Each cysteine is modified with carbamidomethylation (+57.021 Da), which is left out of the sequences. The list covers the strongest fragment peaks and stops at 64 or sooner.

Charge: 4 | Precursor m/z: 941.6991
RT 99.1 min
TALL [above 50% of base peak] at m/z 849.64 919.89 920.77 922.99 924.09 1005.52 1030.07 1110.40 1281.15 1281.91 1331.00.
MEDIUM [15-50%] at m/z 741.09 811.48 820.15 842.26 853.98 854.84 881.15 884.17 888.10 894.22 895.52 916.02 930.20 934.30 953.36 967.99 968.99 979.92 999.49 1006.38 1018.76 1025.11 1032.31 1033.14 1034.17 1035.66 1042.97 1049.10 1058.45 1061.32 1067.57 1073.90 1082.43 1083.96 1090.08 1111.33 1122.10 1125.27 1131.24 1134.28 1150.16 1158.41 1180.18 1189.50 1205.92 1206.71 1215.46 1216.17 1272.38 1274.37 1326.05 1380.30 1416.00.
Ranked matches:
#1 DSYGASSPWCDYQLRPNFTIAMVVAPELFTAEK - 90%
Modified residues: only the fixed ones
Calculated monoisotopic mass: 3762.7698 Da
Explained intensity: 23%
Bonds covered: 10 of 32
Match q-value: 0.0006
Order not fixed by the main ion series: D1-S7, P8-L14, P16-N17, F18-I20, P26-K33
Interpreted peaks:
934.30,y8
1005.52,y9
884.17,y16^2+
1067.57,y19^2+
1033.14,y26^3+
894.22,b15^2+
999.49,b17^2+
1180.18,b20^2+
1215.46,b21^2+
1281.15,b22^2+
1331.00,b23^2+
1380.30,b24^2+
1416.00,b25^2+

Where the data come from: Digested with trypsin. Acquired with CID fragmentation. Fragments were measured at unit resolution, so match them within 0.5 m/z.